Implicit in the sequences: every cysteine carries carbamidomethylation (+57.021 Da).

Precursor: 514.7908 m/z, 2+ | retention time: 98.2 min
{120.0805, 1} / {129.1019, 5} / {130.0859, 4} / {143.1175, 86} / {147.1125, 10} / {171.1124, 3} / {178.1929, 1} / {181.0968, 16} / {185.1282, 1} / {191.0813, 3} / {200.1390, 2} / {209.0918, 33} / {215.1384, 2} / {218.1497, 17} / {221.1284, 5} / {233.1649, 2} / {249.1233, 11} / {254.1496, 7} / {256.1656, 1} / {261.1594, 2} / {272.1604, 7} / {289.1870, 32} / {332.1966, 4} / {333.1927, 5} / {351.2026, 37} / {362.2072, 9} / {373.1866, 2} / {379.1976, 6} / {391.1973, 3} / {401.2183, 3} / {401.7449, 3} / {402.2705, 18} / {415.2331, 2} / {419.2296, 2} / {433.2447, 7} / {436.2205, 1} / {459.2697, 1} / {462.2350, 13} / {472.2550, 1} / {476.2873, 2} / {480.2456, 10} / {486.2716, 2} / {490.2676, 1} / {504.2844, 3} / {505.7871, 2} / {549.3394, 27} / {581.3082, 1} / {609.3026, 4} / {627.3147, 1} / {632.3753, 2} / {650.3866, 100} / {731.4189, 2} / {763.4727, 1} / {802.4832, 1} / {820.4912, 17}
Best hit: [-17.0265]-QPGITFIAAK
Reliability: almost certain, 99%
Mass error: -3.1 ppm
Cleavages seen: 8 of 9
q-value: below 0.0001
Source protein: Cathepsin D (CTSD, P07339)
Residues: 185-194
Protein's organism: Homo sapiens
Explained peaks: 120.0805 (immonium F); 129.1019 (y1-H2O); 130.0859 (y1-NH3); 143.1175 (int. GI-CO); 147.1125 (y1); 171.1124 (int. GI); 181.0968 (a2); 185.1282 (int. IA); 191.0813 (b2-H2O); 200.1390 (y2-H2O); 209.0918 (b2); 215.1384 (int. IT); 218.1497 (y2); 221.1284 (int. TF-CO); 233.1649 (int. FI-CO); 249.1233 (int. TF); 256.1656 (int. IAA); 261.1594 (int. FI); 272.1604 (y3-NH3); 289.1870 (y3); 332.1966 (int. FIA); 351.2026 (a4); 362.2072 (int. ITF); 379.1976 (b4); 401.7449 (y8-H2O 2+); 402.2705 (y4); 419.2296 (int. GITF); 433.2447 (int. TFIA); 462.2350 (b5-H2O); 480.2456 (b5); 505.7871 (p-H2O 2+); 549.3394 (y5); 609.3026 (b6-H2O); 627.3147 (b6); 632.3753 (y6-H2O); 650.3866 (y6); 763.4727 (y7); 802.4832 (y8-H2O); 820.4912 (y8)

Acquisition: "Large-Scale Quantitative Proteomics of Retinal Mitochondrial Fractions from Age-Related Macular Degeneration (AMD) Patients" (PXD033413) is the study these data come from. This one is from Homo sapiens. Label-free quantitative proteomics of organelle (mitochondria)-enriched fractions of retinal pigment epithelium from human donor eyes, comparing donors without AMD (Minnesota Grading System stage 1) with donors with early AMD (stage 2). The aim is to find dysregulation of the RPE mitochondrial proteome during the transition from healthy aging to early AMD. The sample: material: retinal pigment epithelium, organelle-enriched fraction; clinical group: no AMD (Minnesota Grading System stage 1). Protease: trypsin. Instrument used: Orbitrap Fusion Lumos.